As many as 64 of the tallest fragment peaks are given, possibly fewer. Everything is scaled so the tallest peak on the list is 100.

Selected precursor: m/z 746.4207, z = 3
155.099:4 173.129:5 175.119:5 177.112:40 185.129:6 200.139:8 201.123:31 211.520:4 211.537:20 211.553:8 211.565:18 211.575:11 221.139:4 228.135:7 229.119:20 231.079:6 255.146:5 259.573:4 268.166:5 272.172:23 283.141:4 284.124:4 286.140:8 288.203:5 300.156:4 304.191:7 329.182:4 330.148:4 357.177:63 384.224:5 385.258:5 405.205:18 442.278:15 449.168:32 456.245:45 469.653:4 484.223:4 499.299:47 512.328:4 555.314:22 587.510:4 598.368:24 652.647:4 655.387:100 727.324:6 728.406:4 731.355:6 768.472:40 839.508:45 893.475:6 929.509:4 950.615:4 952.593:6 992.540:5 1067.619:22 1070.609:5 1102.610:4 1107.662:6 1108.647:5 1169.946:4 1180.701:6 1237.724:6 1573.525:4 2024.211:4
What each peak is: y1 +R (175.119), y2 +P (272.172), y3 +L (385.258), y4 +G (442.278), y5 +G (499.299), y6 +V (598.368), y7 +G (655.387), y8 +L (768.472), y9 +A (839.508), y10 +I (952.593), y11 +D (1067.619), y12 +L (1180.701), y13 +G (1237.724), b2 +DI (229.119), b3 +Q (357.177), b4 +V (456.245), b5 +V (555.314), y2-NH3 (255.146), a2 (201.123), a3 (329.182), int(IA) (185.129), int(QV-CO) (200.139), int(QV) (228.135), int(GLP) (268.166), int(GLD) (286.140), int(DIA) (300.156)
First choice: DIQVVSTGSLGLDIALGVGGLPR
Estimated confidence: near certain, 99%
Could also be: -
PTMs: none
Elemental formula: C98H169N27O32
Backbone bonds with an ion: 17 of 22
Source protein: Protein RecA (recA, Q0KE78)
Protein's organism: Cupriavidus necator
Measured neutral mass: 2236.240 Da

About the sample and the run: The specimen is from Cupriavidus necator H16. Recorded for this sample: strain: H16 (DSM 428); genome: GCA_000009285.2; material: whole cells; setting: chemostat steady state; medium: minimal medium, ammonium limitation (fructose carbon source); dilution rate: 0.20 per hour. The proteins were cleaved with trypsin. Fragmentation: HCD; instrument: Q Exactive HF.